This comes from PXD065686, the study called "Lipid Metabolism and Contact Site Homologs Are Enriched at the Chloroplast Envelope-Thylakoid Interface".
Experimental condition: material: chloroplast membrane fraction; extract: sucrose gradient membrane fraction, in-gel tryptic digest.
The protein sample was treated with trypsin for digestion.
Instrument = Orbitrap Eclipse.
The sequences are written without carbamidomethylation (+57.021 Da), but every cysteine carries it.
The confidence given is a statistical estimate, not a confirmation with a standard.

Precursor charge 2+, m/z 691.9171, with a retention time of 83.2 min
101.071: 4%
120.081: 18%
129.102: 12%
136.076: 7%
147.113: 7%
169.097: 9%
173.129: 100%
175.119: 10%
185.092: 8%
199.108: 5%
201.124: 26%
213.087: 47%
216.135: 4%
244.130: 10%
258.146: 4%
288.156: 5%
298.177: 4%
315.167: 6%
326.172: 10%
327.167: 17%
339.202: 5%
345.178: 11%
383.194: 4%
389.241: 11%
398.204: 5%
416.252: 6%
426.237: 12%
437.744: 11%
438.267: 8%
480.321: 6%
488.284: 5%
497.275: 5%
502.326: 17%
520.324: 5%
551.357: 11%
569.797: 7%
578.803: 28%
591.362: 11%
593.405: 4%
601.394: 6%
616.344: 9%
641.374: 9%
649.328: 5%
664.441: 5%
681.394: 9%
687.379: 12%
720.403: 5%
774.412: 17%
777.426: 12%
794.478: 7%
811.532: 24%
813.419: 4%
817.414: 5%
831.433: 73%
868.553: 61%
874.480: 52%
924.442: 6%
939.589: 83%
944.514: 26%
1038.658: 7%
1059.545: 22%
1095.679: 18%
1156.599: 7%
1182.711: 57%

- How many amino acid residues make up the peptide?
  It contains 14 residues.

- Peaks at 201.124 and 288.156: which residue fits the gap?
  They sit 87.032 apart, and that matches serine (S) (residue mass 87.032).

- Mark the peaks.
  129.10 -> y1-H2O | 147.11 -> y1 | 173.13 -> a2 | 201.12 -> b2 | 244.13 -> int. VSG | 258.15 -> y2-H2O | 288.16 -> b3 | 315.17 -> int. SGVA | 327.17 -> b4-H2O | 339.20 -> int. AGPL | 345.18 -> b4 | 389.24 -> y3 | 426.24 -> b5-H2O | 497.28 -> b6-H2O | 502.33 -> y4 | 601.39 -> y5 | 811.53 -> y7 | 868.55 -> y8 | 939.59 -> y9 | 1038.66 -> y10 | 1095.68 -> y11 | 1182.71 -> y12

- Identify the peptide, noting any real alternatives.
  TVSGVAGPLVILEK
Confidence: secure, 99%

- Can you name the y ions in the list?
  y1, y3, y4, y5, y7, y8, y9, y10, y11 and y12.

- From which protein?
  Vacuolar proton pump subunit B (KIW84_066255, A0A9D4WFA1, Pisum sativum), residues 55 to 68 (shared; other genes: 1).

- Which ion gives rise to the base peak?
  Ion: a2. m/z: 173.129. Corresponds to the first 2 residues (TV), charge 1+, minus CO.

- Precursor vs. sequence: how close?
  From the calculated m/z, 691.9163, an error of +1.1 ppm follows.